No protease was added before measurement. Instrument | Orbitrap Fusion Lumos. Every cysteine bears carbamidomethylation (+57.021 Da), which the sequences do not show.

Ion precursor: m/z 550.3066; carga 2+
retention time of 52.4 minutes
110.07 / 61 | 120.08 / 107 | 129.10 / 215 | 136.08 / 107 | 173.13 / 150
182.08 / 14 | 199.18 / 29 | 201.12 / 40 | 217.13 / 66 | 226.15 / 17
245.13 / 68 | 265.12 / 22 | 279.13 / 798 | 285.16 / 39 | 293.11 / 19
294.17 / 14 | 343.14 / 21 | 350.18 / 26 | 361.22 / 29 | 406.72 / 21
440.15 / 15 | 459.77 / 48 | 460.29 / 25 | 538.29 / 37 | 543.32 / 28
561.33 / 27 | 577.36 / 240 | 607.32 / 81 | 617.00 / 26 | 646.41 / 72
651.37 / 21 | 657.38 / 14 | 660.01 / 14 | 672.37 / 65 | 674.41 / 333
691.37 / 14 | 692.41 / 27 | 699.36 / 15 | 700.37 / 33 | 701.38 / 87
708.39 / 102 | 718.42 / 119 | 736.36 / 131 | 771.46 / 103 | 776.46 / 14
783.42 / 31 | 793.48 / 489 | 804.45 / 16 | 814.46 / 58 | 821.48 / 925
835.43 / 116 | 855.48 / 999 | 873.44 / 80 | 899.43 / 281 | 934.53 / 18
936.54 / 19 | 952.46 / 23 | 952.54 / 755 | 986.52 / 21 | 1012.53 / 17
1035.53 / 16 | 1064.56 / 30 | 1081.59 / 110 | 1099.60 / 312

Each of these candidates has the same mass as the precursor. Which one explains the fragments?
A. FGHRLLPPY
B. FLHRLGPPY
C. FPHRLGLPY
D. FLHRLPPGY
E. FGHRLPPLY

Selected: C, FPHRLGLPY. Compare the matched b and y ions: 5 for A, 5 for B, 11 for C, 3 for D and 4 for E.

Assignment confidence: high
Peak identities:
855.48: y7
821.48: b7
279.13: y2
952.54: y8
793.48: a7
674.41: PHRLGL internal
1099.60: prec
718.42: y6
120.08: imm(F)
136.08: imm(Y)
708.39: b6
245.13: b2
217.13: a2
110.07: imm(H)
459.77: b8 2+
538.29: b4
561.33: PHRLG internal
651.37: b5
804.45: b7-NH3
294.17: HR internal
182.08: y1
691.37: b6-NH3
Likely interfering peptide: SLYEM(ox)VSRV/2 at m/z 550.28, with b2 201.12, y3 361.22, y5 607.32, y6 736.36, y7 899.43